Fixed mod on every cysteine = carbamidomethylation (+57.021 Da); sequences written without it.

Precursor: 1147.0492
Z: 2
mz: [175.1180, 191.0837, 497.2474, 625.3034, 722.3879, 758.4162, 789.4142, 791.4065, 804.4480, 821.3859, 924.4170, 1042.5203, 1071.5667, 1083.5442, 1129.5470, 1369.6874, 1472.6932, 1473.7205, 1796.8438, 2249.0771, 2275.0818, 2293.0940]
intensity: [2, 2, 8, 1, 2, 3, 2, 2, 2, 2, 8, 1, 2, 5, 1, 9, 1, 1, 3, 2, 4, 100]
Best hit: AGRPDQPSDGAGTGTGTGGHEIVR
ID confidence: low
Next best: none
Fragment matches: y1 = 175.1180 | b5 = 497.2474 | b6 = 625.3034 | b9 = 924.4170 | y11 = 1083.5442 | y15 = 1369.6874 | y19 = 1796.8438 | precursor = 2293.0940

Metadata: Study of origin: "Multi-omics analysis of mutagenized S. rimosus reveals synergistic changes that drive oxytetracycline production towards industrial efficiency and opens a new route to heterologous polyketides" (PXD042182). The origin of the sample is Streptomyces rimosus subsp. rimosus. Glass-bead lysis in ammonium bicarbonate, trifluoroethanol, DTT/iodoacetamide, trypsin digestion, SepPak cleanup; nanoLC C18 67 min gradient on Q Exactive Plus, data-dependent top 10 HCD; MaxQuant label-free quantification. Sample conditions: material: cells. Enzyme: trypsin. Fragment m/z values are singly charged equivalents where a charge could be assigned, and as recorded otherwise.